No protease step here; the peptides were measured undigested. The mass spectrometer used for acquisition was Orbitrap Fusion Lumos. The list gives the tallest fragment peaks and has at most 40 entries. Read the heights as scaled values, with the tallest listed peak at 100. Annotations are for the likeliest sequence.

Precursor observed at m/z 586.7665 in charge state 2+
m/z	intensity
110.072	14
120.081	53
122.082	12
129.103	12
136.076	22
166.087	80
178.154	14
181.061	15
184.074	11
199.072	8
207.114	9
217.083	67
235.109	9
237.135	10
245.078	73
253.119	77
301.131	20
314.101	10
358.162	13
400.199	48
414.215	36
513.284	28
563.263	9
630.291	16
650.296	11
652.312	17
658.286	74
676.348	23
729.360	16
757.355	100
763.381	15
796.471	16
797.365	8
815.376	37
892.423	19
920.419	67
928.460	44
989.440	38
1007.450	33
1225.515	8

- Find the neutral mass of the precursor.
  (m/z − 1.00728) × 2 = 1171.518 Da.

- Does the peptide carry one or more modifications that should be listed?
  No.

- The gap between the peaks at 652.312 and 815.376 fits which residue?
  The observed gap, 163.064, agrees with the residue mass of tyrosine (Y), 163.063.

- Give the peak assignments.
  166.087 is y1 +F; 253.119 is y2 +S; 652.312 is y5 +HVY; 815.376 is y6 +Y; 928.460 is y7 +I; 245.078 is b2 +DE; 358.162 is b3 +I; 658.286 is b5 +YH; 757.355 is b6 +V; 920.419 is b7 +Y; 1007.450 is b8 +S; 235.109 is y2-18; 797.365 is y6-18; 989.440 is b8-18; 217.083 is a2; 630.291 is a5; 729.360 is a6; 892.423 is a7; 237.135 is HV internal; 301.131 is YH internal; 400.199 is YHV internal; 414.215 is IYH internal; 513.284 is IYHV internal; 563.263 is YHVY internal; 110.072 is imm. H; 120.081 is imm. F; 136.076 is imm. Y

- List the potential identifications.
  DEIYHVYSF
Certainty: almost certain, 99%

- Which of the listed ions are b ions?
  b2, b3, b5, b6, b7 and b8.